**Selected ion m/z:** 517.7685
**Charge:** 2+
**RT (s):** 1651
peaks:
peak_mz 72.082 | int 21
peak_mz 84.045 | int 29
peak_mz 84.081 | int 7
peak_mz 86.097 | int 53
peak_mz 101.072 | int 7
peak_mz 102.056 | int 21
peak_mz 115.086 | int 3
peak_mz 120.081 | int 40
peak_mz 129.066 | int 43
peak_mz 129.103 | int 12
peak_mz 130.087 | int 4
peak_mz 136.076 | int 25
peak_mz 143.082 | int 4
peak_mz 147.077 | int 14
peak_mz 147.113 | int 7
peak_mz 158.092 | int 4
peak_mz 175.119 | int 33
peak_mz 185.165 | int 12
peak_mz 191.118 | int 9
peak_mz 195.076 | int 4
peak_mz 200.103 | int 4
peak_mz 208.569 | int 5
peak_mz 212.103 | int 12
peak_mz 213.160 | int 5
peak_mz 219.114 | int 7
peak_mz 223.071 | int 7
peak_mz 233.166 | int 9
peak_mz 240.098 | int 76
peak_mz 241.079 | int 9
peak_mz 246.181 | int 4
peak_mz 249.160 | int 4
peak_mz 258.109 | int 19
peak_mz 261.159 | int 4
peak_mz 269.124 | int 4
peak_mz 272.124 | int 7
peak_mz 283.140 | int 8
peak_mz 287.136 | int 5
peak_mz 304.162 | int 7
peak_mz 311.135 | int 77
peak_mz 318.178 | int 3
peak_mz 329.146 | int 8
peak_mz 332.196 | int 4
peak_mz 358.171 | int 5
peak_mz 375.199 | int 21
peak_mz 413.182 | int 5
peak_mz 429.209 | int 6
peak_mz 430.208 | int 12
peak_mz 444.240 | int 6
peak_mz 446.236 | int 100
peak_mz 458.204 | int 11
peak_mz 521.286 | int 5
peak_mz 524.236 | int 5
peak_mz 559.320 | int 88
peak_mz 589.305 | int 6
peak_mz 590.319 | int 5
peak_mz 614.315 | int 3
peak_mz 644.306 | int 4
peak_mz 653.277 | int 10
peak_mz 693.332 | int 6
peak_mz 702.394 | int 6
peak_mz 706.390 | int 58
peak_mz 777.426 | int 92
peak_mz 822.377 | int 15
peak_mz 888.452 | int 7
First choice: EQAFIAAER
Estimated confidence: 99%
Mods: none; Elemental formula: C45H71N13O15; Theoretical neutral mass: 1033.5193 Da; Error: +3.1 ppm; Share of listed intensity explained: 75%; Cleavages seen: 7 of 8; Observed mass: 1033.522 Da
Labelled peaks:
175.119  y1
304.162  y2
375.199  y3
446.236  y4
559.320  y5
706.390  y6
777.426  y7
258.109  b2
329.146  b3
589.305  b5
158.092  y1-NH3
287.136  y2-NH3
358.171  y3-NH3
429.209  y4-NH3
888.452  y8-NH3
444.240  y8-H2O²⁺
240.098  b2-H2O
241.079  b2-NH3
311.135  b3-H2O
458.204  b4-H2O
102.056  a1
115.086  internal AA-CO
143.082  internal AA
191.118  internal AF-CO
200.103  internal QA
219.114  internal AF
233.166  internal FI-CO
261.159  internal FI
272.124  internal AAE
332.196  internal AFI
84.045  imm E-H2O
86.097  imm L/I
101.072  imm Q
120.081  imm F

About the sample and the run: Organism(s): Burkholderia sp. H5.7(2011). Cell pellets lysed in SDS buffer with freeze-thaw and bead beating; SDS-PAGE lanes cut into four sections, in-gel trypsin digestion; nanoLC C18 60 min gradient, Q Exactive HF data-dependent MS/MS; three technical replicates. Sample details: strain: SRS-46; genome: SAMN08567954; material: cells; treatment: untreated (no uranium); dose: 0 µM uranium; time: 1 day; medium: 4 M medium with 0.04% yeast extract. Proteins were proteolysed with trypsin.